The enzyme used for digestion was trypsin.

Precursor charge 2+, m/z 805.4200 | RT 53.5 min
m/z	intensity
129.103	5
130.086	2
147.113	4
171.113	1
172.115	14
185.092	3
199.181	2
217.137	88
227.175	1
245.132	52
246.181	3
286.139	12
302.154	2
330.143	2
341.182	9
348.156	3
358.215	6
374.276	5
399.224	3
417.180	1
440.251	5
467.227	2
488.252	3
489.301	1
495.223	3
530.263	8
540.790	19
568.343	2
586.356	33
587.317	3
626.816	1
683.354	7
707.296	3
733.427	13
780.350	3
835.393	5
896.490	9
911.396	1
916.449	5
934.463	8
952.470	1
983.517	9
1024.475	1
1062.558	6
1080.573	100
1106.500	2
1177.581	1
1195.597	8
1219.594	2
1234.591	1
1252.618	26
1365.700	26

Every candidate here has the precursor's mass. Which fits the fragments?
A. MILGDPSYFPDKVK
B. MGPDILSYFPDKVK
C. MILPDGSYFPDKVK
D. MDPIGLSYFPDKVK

Answer: A

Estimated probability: 0.99
Peak assignments:
1080.573,y9
217.137,a2
245.132,b2
586.356,y5
1365.700,y12
1252.618,y11
540.790,y9++
733.427,y6
286.139,internal LGD
983.517,y8
341.182,internal PDK
896.490,y7
530.263,b5
1195.597,y10
683.354,y12++
358.215,b3
1062.558,y9-H2O
129.103,y1-H2O
374.276,y3
440.251,internal PDKV
147.113,y1
185.092,internal PS
495.223,internal PSYF
399.224,internal ILGD
246.181,y2
488.252,internal FPDK
348.156,internal PSY
330.143,internal PSY-H2O
199.181,internal IL-CO
130.086,y1-NH3
568.343,y5-H2O
1024.475,b9
489.301,y4
626.816,y11++
171.113,internal LG
227.175,internal IL
1177.581,y10-H2O